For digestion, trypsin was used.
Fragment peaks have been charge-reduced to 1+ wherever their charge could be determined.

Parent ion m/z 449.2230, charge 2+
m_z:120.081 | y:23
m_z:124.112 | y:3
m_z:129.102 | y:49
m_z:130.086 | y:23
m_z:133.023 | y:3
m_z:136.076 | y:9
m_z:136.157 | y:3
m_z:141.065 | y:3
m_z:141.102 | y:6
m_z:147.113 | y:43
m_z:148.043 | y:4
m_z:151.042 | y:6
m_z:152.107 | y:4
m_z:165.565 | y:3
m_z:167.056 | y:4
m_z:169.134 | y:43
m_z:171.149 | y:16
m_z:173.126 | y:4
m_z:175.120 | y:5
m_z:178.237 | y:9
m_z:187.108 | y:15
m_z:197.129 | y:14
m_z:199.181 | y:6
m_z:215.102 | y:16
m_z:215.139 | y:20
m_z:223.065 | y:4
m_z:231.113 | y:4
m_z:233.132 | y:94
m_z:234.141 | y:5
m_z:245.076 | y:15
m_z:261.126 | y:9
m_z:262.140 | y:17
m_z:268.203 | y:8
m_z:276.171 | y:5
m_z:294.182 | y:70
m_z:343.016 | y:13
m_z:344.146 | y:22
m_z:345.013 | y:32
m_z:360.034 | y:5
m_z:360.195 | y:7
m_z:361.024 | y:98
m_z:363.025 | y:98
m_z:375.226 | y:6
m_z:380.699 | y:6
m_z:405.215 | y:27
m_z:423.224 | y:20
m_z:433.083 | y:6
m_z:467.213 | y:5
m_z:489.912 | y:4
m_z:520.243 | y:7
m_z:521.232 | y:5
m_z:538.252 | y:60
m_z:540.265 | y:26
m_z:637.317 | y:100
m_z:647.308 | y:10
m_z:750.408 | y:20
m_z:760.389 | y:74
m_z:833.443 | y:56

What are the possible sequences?
M[Oxidation]IVDEFK (very high)

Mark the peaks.
120.081 is F immonium, 129.102 is y1-H2O, 130.086 is y1-NH3, 147.113 is y1, 197.129 is b2-CH4SO, 233.132 is a2, 261.126 is b2, 276.171 is y2-H2O, 294.182 is y2, 344.146 is VDE internal, 360.195 is b3, 405.215 is y3-H2O, 423.224 is y3, 520.243 is y4-H2O, 538.252 is y4, 540.265 is b5-CH4SO, 637.317 is y5, 750.408 is y6

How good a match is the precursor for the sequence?
The calculated m/z equals 449.2230; accordingly, the error equals +0.1 ppm.

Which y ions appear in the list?
y1, y2, y3, y4, y5 and y6.

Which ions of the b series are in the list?
b2 and b3.

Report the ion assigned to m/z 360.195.
That's b3 at m/z 360.195, in other words the first 3 residues (MIV), charge 1+.